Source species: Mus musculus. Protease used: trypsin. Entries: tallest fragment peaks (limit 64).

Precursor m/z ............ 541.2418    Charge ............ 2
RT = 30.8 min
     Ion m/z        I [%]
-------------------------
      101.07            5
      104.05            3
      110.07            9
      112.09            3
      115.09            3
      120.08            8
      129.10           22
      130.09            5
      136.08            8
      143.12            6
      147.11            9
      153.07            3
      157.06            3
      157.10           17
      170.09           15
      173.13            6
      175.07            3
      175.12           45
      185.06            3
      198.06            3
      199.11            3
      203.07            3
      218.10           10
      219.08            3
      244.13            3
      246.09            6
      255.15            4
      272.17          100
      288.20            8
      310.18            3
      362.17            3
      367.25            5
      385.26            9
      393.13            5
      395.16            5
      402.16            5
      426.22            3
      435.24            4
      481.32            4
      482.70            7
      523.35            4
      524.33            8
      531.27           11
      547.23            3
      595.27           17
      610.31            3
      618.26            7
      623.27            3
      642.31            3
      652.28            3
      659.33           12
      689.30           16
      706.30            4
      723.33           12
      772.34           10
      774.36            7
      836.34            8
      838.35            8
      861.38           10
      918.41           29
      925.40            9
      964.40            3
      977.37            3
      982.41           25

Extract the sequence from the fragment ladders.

The precursor, m/z 541.2418 with charge state 2+, has neutral mass 1080.469 Da.

Stepping through the y ions from the C-terminus, beginning from water plus a proton (19.018):
y1 175.12: +156.10 = R
y2 288.20: +113.08 = L/I
y3 435.24: +147.04 = M(+15.99)
y4 595.27: +160.03 = C(+57.02)
y5 723.33: +128.06 = Q
y6 838.35: +115.02 = D
y7 925.40: +87.05 = S
y8 982.41: +57.01 = G
From the last y ion to the intact peptide (MH+): 99.07 = V

Take a proton (1.007) as the start and read the b series from the N-terminus:
b? 157.10: +156.09 = perhaps R, or G + V (order unknown)
b? 244.13: +87.03 = S

Matched to VGSDQC[Carbamidomethyl]M[Oxidation]LR, 1080.469 Da calc. Telling L from I takes more than these masses.

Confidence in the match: 99%
Fragment assignments:
101.07  immonium Q
104.05  immonium M
112.09  immonium R-NH3
129.10  a2
157.10  b2
175.12  y1
244.13  b3
288.20  y2
362.17  y5²⁺
435.24  y3
482.70  y8-H2O²⁺
531.27  y4-CH4SO
595.27  y4
659.33  y5-CH4SO
706.30  y5-NH3
723.33  y5
774.36  y6-CH4SO
838.35  y6
861.38  y7-CH4SO
918.41  y8-CH4SO
925.40  y7
964.40  y8-H2O
982.41  y8
Probable co-eluting peptide: NMM[Oxidation]AAC[Carbamidomethyl]DPR/2 at m/z 541.21, with b2 246.09, y2 272.17, b3 393.13, y5 618.26, y6 689.30, y7 836.34